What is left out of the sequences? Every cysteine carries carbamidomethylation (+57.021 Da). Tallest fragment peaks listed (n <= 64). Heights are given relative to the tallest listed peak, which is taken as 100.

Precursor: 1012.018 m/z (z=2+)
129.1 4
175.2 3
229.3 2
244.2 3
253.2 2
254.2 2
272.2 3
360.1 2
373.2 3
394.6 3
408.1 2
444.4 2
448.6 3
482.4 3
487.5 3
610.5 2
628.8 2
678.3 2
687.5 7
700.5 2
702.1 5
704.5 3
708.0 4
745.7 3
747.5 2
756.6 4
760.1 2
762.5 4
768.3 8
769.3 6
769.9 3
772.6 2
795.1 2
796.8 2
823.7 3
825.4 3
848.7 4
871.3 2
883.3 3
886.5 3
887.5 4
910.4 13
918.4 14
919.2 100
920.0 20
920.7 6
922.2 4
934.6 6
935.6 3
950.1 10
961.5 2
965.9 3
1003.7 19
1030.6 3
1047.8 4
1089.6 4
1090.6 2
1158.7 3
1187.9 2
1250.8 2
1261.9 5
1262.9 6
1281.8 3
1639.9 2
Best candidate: GKPTQDDYALGGFADALKR (confidence 0.99)
Chemical formula: C89H139N25O29
Matched intensity: 42%
Precursor neutral mass: 2022.021 Da
Fragment ions:
mz,ion
175.2,y1
487.5,y4
610.5,b6-NH3
756.6,y14 2+
887.5,b8-H2O
910.4,y17-H2O 2+
919.2,y17 2+
934.6,y9
935.6,y9 isotope
1030.6,y10-NH3
1047.8,y10
1089.6,b10
1090.6,b10 isotope
1281.8,y12
1639.9,y15

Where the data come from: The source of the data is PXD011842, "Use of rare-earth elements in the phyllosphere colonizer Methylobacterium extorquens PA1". Sample: Methylorubrum extorquens PA1. The study examines how rare-earth elements such as La3+ regulate methanol dehydrogenases and other proteins in the phyllosphere bacterium Methylobacterium extorquens PA1. Proteomes of bacteria recovered from Arabidopsis thaliana leaves (in planta) were compared with those of bacteria grown on plates, and La3+-regulated proteins were identified in defined media. Sample details: strain: PA1; material: bacterial cells. Enzymatic digestion was performed using trypsin. The instrument was Orbitrap Fusion, and the fragmentation method was HCD. Fragment tolerance: 0.5 m/z.